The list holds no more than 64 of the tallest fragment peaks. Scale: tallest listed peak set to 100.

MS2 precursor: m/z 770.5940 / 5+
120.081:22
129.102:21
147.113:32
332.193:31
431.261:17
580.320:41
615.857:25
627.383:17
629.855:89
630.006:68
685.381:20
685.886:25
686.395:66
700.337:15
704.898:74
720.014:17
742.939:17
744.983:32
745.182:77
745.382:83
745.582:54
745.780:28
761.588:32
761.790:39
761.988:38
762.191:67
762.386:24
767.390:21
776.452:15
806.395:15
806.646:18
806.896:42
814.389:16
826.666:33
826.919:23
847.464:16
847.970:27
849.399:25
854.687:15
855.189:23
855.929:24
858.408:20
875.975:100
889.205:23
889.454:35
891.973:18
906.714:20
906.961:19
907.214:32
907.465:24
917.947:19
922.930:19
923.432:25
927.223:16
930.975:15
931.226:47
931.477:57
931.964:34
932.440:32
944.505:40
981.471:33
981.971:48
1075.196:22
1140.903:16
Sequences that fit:
- APAH[+57.0215]LHRFYNNYSSFVHGGLDAPNRETLPVVGQK - unlikely, 10%
- APAHLH[+57.0215]RFYNNYSSFVHGGLDAPNRETLPVVGQK - unlikely, 10%
- [+57.0215]-APAHLHRFYNNYSSFVHGGLDAPNRETLPVVGQK - unlikely, 5%
- another sequence or form - likely, 75%
Peak assignments (best match):
147.113  y1+
332.193  y3+
431.261  y4+
627.383  y6+
704.898  y13++
847.464  y16++
875.975  y17++
944.505  y18++
630.006  y18+++
858.408  b14++
981.471  b16++
700.337  b17+++
814.389  b21+++
129.102  y1-H2O+
849.399  b14-H2O++
922.930  b15-H2O++
923.432  b15-NH3++
120.081  F immonium
847.970  y16++ M+1
981.971  b16++ M+1

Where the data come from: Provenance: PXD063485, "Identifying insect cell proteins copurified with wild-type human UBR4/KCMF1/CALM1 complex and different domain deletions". The biological material was derived from Trichoplusia ni. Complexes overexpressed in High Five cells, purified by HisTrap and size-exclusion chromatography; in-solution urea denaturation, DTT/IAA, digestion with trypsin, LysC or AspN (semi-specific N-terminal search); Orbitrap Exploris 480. Conditions of this sample: strain: High Five cells; material: purified recombinant human UBR4/KCMF1/CALM1 complex with copurified insect proteins; extract: HisTrap affinity and size-exclusion purification. Digestion: trypsin. MS instrument: Orbitrap Exploris 480 | fragmentation: HCD.